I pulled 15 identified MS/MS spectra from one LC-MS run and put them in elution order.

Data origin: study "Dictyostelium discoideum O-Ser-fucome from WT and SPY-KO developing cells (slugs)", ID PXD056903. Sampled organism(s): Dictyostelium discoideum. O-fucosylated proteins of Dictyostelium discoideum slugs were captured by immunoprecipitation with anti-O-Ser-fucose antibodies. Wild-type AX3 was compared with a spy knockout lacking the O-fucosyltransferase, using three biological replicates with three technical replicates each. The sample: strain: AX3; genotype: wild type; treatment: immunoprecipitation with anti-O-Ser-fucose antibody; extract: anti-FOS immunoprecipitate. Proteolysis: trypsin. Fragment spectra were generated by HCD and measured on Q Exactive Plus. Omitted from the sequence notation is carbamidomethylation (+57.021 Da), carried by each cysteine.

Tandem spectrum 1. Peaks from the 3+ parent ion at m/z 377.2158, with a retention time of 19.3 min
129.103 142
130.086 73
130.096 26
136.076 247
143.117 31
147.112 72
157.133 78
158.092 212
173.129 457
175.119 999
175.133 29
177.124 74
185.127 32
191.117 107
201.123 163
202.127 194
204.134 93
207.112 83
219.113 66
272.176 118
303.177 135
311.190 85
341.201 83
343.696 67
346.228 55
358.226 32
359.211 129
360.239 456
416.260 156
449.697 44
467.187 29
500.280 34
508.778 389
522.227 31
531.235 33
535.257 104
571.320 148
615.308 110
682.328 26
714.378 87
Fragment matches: y1 +R (175.119), y2 +Q (303.177), y3 +L (416.260), y8^2+ (508.778), b5 (615.308), b6 +V (714.378), y1-NH3 (158.092)
Match: ITRDEVLQR [0.99]
Formula: C47H84N16O16
Monoisotopic mass: 1128.6251 Da
Intensity explained: 38%
Backbone bonds with an ion: 5 of 8
Order not shown by the fragments: T2-E5

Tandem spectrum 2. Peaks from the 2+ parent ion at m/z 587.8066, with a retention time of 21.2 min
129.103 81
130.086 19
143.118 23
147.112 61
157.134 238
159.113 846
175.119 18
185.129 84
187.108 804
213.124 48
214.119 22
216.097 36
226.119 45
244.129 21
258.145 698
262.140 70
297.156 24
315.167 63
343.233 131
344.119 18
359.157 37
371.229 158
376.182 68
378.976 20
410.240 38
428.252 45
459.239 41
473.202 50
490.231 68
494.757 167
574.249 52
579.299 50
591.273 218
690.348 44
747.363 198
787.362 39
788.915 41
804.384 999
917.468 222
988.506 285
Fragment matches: y1 +K (147.112), y2 +D (262.140), y3 +N (376.182), y4 +N (490.231), y5 +T (591.273), y6 +V (690.348), y7 +G (747.363), y8 +G (804.384), y9 +I (917.468), y9^2+ (459.239), y10 +A (988.506), y10^2+ (494.757), b2 +SV (187.108), b3 +A (258.145), b4 +I (371.229), b5 +G (428.252), y1-H2O (129.103), y1-NH3 (130.086), y2-H2O (244.129), y3-NH3 (359.157), y4-NH3 (473.202), y5-NH3 (574.249), y8-NH3 (787.362), b5-H2O (410.240), a2 (159.113), a4 (343.233), p-NH3^2+ (579.299), int(AI-CO) (157.134), int(AI) (185.129), int(GGV) (214.119), int(TN) (216.097), int(VTN-H2O) (297.156), int(VTN) (315.167), int(NND) (344.119)
Match: SVAIGGVTNNDK [0.99]
Formula: C48H83N15O19
Monoisotopic mass: 1173.5990 Da
Intensity explained: 97%
Backbone bonds with an ion: 10 of 11
Order not shown by the fragments: S1-V2

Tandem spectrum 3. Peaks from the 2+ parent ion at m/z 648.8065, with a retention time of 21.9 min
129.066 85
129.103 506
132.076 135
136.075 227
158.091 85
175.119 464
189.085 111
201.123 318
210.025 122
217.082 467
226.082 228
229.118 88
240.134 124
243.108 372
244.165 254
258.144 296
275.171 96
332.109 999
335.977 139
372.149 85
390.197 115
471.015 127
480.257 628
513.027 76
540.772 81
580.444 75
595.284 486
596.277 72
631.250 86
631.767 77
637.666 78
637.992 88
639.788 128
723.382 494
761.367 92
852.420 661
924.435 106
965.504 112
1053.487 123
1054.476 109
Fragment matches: y1 +R (175.119), y4 +SAF (480.257), y5 +D (595.284), y6 +K (723.382), y7 +E (852.420), y8 +I (965.504), y9^2+ +D (540.772), b2 +TD (217.082), b3 +D (332.109), y1-NH3 (158.091), a2 (189.085), int(DI-CO) (201.123), int(DI) (229.118), int(EK-H2O) (240.134), int(EK) (258.144)
Match: TDDIEKDSAFR [0.99]
Formula: C54H85N15O22
Monoisotopic mass: 1295.5994 Da
Intensity explained: 60%
Backbone bonds with an ion: 7 of 10
Order not shown by the fragments: T1-D2, S8-F10

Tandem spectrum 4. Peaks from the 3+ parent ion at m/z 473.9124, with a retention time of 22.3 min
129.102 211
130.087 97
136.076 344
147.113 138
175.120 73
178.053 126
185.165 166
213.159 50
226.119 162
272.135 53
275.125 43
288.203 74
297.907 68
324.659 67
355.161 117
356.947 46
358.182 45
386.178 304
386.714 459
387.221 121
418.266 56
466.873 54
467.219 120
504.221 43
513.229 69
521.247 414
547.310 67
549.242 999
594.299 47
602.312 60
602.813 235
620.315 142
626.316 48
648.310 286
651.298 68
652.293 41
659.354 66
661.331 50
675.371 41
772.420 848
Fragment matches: y1 +K (147.113), y4 +SAI (418.266), y5 +E (547.310), y6 +Q (675.371), y7 +P (772.420), y7^2+ (386.714), b2 +RD (272.135), b3 +N (386.178), b4 +Y (549.242), b4^2+ (275.125), b5 +V (648.310), b5^2+ (324.659), y1-H2O (129.102), y1-NH3 (130.087), a3 (358.182), a4 (521.247), a5 (620.315), int(PQ) (226.119), int(PQE) (355.161), int(PQESA) (513.229), int(PQESAI) (626.316), Imm-Y (136.076)
Match: RDNYVPQESAIK [0.99]
Formula: C61H98N18O21
Monoisotopic mass: 1418.7154 Da
Intensity explained: 77%
Backbone bonds with an ion: 8 of 11
Order not shown by the fragments: R1-D2, S9-I11

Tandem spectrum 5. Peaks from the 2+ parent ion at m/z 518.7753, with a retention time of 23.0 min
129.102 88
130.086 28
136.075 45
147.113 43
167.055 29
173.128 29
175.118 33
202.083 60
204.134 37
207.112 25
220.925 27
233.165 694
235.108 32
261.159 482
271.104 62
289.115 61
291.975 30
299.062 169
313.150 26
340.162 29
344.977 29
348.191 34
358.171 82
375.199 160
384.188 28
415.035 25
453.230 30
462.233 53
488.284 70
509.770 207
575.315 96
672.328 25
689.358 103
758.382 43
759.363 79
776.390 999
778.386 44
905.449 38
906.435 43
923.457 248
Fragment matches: y1 +K (147.113), y2 +G (204.134), y4 +NG (375.199), y5 +L (488.284), y6 +S (575.315), y7 +N (689.358), y9 +FS (923.457), b2 +IF (261.159), b3 +S (348.191), b4 +N (462.233), b7 +SLN (776.390), y1-H2O (129.102), y1-NH3 (130.086), y4-NH3 (358.171), y7-NH3 (672.328), y9-H2O (905.449), y9-NH3 (906.435), y9-H2O^2+ (453.230), b7-H2O (758.382), b7-NH3 (759.363), a2 (233.165), p-H2O^2+ (509.770), int(SN) (202.083), int(FS-CO) (207.112), int(FS) (235.108), int(SNS-H2O) (271.104), int(SNS) (289.115)
Match: IFSNSLNGGK [0.99]
Formula: C45H73N13O15
Monoisotopic mass: 1035.5349 Da
Intensity explained: 88%
Backbone bonds with an ion: 9 of 9
Order not shown by the fragments: none

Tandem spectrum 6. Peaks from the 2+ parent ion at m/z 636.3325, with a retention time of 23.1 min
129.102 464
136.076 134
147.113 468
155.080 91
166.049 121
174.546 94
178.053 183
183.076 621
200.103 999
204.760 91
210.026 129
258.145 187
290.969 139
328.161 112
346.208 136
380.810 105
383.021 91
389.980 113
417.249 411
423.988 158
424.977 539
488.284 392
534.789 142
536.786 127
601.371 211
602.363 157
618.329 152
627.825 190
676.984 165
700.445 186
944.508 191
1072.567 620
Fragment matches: y1 +K (147.113), y3 +AQ (346.208), y4 +A (417.249), y5 +A (488.284), y6 +L (601.371), y7 +V (700.445), y9 +DE (944.508), y10 +Q (1072.567), y10^2+ (536.786), b2 +AQ (200.103), b3 +Q (328.161), y1-H2O (129.102), y2-NH3 (258.145), b2-NH3 (183.076), p-NH3^2+ (627.825)
Match: AQQDEVLAAAQK [0.99]
Formula: C53H90N16O20
Monoisotopic mass: 1270.6517 Da
Intensity explained: 67%
Backbone bonds with an ion: 8 of 11
Order not shown by the fragments: A1-Q2, D4-E5, A10-Q11

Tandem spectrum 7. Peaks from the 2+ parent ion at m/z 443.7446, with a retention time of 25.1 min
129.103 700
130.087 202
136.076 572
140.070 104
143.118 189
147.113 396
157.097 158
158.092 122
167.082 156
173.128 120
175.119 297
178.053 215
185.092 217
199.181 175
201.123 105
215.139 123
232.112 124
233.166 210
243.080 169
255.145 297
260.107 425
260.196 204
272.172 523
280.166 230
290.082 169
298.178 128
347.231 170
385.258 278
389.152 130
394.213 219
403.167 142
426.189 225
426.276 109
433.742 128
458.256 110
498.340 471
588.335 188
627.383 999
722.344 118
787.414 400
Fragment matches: y1 +R (175.119), y2 +P (272.172), y3 +I (385.258), y4 +I (498.340), y5 +E (627.383), y6 +C (787.414), y6^2+ (394.213), b2 +VC (260.107), b3 +E (389.152), y1-NH3 (158.092), y2-NH3 (255.145), a2 (232.112), int(CE) (290.082), int(CEI) (403.167)
Match: VCEIIPR [0.99]
Formula: C38H67N11O11S
Monoisotopic mass: 885.4742 Da
Intensity explained: 46%
Backbone bonds with an ion: 6 of 6
Order not shown by the fragments: none

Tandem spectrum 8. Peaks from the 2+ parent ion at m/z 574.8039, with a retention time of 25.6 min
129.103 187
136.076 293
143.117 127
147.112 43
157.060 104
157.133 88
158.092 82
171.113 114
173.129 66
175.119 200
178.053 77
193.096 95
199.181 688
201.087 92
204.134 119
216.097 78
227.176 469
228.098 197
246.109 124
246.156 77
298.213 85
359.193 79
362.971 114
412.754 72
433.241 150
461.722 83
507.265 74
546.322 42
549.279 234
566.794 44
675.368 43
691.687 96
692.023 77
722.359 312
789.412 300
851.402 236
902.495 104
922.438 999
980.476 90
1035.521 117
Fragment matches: y1 +R (175.119), y2 +A (246.156), y4 +NF (507.265), y6 +SQ (722.359), y7 +E (851.402), y8 +A (922.438), y8^2+ (461.722), y9 +L (1035.521), b2 +IL (227.176), b3 +A (298.213), y1-NH3 (158.092), a2 (199.181), int(AE) (201.087), int(SQ) (216.097)
Match: ILAESQNFAR [0.95]
Formula: C50H81N15O16
Monoisotopic mass: 1147.5986 Da
Intensity explained: 54%
Backbone bonds with an ion: 7 of 9
Order not shown by the fragments: S5-Q6, N7-F8
Further peaks fit a co-eluting peptide: SSAINELTQGK (2+, m/z 574.30): y1 (147.112), y2 (204.134), b3 (246.109), b4 (359.193), y4 (433.241), y5 (546.322), y6 (675.368), y7 (789.412), y8 (902.495)

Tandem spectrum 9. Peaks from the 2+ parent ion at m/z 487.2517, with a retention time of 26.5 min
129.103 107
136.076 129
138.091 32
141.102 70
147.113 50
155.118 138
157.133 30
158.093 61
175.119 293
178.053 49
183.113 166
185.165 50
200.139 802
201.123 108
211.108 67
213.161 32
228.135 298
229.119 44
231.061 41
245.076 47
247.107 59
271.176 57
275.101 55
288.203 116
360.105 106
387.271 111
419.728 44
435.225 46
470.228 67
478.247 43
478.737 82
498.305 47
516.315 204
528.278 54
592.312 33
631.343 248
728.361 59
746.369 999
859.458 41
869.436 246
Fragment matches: y1 +R (175.119), y2 +I (288.203), y3 +V (387.271), y4 +E (516.315), y5 +D (631.343), y6 +D (746.369), y7 +L (859.458), b2 +NL (228.135), y1-NH3 (158.093), y2-NH3 (271.176), y4-H2O (498.305), y6-H2O (728.361), b2-NH3 (211.108), a2 (200.139), p-H2O^2+ (478.247), p-NH3^2+ (478.737), int(VI-CO) (185.165), int(LD-CO) (201.123), int(VI) (213.161), int(LD) (229.119), int(DD) (231.061), int(DE) (245.076), int(DDE) (360.105)
Match: NLDDEVIR [0.99]
Formula: C40H68N12O16
Monoisotopic mass: 972.4876 Da
Intensity explained: 74%
Backbone bonds with an ion: 7 of 7
Order not shown by the fragments: none

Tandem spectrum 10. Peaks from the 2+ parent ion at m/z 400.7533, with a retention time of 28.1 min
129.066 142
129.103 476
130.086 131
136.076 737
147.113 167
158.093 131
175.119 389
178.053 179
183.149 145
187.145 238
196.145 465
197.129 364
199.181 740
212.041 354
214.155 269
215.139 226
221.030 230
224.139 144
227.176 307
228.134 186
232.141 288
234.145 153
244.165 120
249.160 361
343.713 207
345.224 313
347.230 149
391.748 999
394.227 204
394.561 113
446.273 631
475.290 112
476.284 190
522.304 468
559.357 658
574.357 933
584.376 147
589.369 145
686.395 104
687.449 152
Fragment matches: y1 +R (175.119), y2 +G (232.141), y3 +L (345.224), y4 +T (446.273), y5 +L (559.357), y1-NH3 (158.093), b2-H2O (224.139), a2 (214.155), p-H2O^2+ (391.748)
Match: QILTLGR [0.98]
Formula: C35H65N11O10
Monoisotopic mass: 799.4916 Da
Intensity explained: 31%
Backbone bonds with an ion: 5 of 6
Order not shown by the fragments: Q1-I2

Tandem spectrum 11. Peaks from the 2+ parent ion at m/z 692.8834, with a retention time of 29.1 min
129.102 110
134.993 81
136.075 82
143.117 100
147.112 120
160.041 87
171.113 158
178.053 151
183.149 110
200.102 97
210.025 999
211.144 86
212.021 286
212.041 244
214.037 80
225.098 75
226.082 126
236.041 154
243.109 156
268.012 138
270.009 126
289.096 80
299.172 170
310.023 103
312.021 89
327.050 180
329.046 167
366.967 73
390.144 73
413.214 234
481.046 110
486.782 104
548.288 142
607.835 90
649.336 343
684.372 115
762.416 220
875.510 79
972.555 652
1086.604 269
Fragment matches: y1 +K (147.112), y4 +CQI (548.288), y5 +T (649.336), y6 +I (762.416), y7 +I (875.510), y8 +P (972.555), y8^2+ (486.782), y9 +N (1086.604), y10^2+ +Q (607.835), b2 +VA (171.113), b3 +Q (299.172), b4 +N (413.214), y1-H2O (129.102), a2 (143.117), p-NH3^2+ (684.372), int(PI-CO) (183.149), int(AQ) (200.102), int(PI) (211.144), int(QN) (243.109), int(CQ) (289.096), int(TCQ) (390.144)
Match: VAQNPIITCQIK [0.99]
Formula: C60H105N17O18S
Monoisotopic mass: 1383.7544 Da
Intensity explained: 51%
Backbone bonds with an ion: 8 of 11
Order not shown by the fragments: V1-A2, C9-I11

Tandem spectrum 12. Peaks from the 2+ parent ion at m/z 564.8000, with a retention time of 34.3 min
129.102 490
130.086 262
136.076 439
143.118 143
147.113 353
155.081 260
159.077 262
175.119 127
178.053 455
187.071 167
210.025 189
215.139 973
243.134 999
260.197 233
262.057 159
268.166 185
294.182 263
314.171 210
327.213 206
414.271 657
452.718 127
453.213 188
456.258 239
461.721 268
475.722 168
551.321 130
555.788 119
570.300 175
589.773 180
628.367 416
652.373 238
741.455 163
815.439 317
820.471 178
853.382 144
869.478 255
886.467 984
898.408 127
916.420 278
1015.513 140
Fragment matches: y1 +K (147.113), y2 +F (294.182), y5 +SGI (551.321), y6 +T (652.373), y7 +Y (815.439), y8 +A (886.467), y9 +E (1015.513), b2 +LE (243.134), b3 +A (314.171), y1-H2O (129.102), y1-NH3 (130.086), a2 (215.139), Imm-Y (136.076)
Match: LEAYTSGIFK [0.99]
Formula: C53H81N11O16
Monoisotopic mass: 1127.5863 Da
Intensity explained: 49%
Backbone bonds with an ion: 7 of 9
Order not shown by the fragments: S6-I8

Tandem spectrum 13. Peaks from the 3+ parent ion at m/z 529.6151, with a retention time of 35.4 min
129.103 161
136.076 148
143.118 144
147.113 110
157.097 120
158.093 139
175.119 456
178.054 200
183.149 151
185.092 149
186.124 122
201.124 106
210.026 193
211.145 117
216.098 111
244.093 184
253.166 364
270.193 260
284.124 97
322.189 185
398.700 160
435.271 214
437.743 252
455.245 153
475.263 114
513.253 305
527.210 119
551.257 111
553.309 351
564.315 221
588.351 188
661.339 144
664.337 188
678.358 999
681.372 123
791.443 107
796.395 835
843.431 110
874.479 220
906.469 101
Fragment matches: y1 +R (175.119), y2 +F (322.189), y3 +L (435.271), y4 +E (564.315), y5 +N (678.358), y6 +I (791.443), y7 +D (906.469), b2 +IR (270.193), b5 +PAD (553.309), b6 +Q (681.372), b7 +D (796.395), b7^2+ (398.700), b8^2+ +I (455.245), y1-NH3 (158.093), b2-NH3 (253.166), b6-NH3 (664.337), int(DQ-CO) (216.098), int(DQ) (244.093), int(PAD) (284.124), int(PADQD) (527.210)
Match: IRPADQDINELFR [0.99]
Formula: C69H111N21O22
Monoisotopic mass: 1585.8213 Da
Intensity explained: 63%
Backbone bonds with an ion: 9 of 12
Order not shown by the fragments: I1-R2, P3-D5

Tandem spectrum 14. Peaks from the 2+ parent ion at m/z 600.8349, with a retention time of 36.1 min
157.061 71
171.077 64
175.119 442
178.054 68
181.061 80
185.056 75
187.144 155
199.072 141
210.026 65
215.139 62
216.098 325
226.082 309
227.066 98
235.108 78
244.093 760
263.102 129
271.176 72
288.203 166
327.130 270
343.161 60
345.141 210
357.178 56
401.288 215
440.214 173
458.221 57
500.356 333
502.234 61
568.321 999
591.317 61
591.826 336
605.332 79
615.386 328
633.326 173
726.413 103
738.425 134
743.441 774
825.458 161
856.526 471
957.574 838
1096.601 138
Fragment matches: y1 +R (175.119), y2 +I (288.203), y3 +L (401.288), y4 +V (500.356), y5 +D (615.386), y6 +Q (743.441), y7 +I (856.526), y8 +T (957.574), b2 +NE (244.093), b3 +T (345.141), b4 +I (458.221), y2-NH3 (271.176), y6-NH3 (726.413), b2-H2O (226.082), b2-NH3 (227.066), b3-H2O (327.130), b4-H2O (440.214), a2 (216.098), p-H2O^2+ (591.826), int(TI-CO) (187.144), int(TI) (215.139), int(QDV) (343.161), int(IQD) (357.178)
Match: NETIQDVLIR [0.99]
Formula: C51H89N15O18
Monoisotopic mass: 1199.6510 Da
Intensity explained: 72%
Backbone bonds with an ion: 8 of 9
Order not shown by the fragments: N1-E2
Further peaks fit a co-eluting peptide: FDLSGIPPAQR (2+, m/z 600.82): b2 (263.102), y5 (568.321), b6 (633.326), y7 (738.425), y8 (825.458)

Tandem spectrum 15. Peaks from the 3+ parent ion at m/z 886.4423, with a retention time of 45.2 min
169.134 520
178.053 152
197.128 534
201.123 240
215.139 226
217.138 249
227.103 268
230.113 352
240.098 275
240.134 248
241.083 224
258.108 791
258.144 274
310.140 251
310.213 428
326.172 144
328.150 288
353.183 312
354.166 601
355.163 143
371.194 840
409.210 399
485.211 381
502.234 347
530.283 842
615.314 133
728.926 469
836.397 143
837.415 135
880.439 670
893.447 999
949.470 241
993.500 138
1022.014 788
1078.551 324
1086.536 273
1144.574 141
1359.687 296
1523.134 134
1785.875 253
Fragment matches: y7 (836.397), y8 +L (949.470), y9 +H (1086.536), y12 +SSV (1359.687), y16 (1785.875), y16^2+ (893.447), y18^2+ +SI (993.500), y19^2+ +G (1022.014), y20^2+ +I (1078.551), b2 +QE (258.108), b3 +L (371.194), b4 +M (502.234), b5 +I (615.314), y2-NH3 (258.144), b2-H2O (240.098), b2-NH3 (241.083), b3-H2O (353.183), b3-NH3 (354.166), b4-NH3 (485.211), a2 (230.113), p-H2O^3+ (880.439), int(SI) (201.123), int(PE) (227.103), int(PET-H2O) (310.140), int(PET) (328.150)
Match: QELMIGSIPETVSSVHLENGFNQK [0.90]
Formula: C115H185N31O39S
Monoisotopic mass: 2656.3167 Da
Intensity explained: 67%
Backbone bonds with an ion: 10 of 23
Order not shown by the fragments: Q1-E2, S7-I8, P9-V12, S13-V15, E18-K24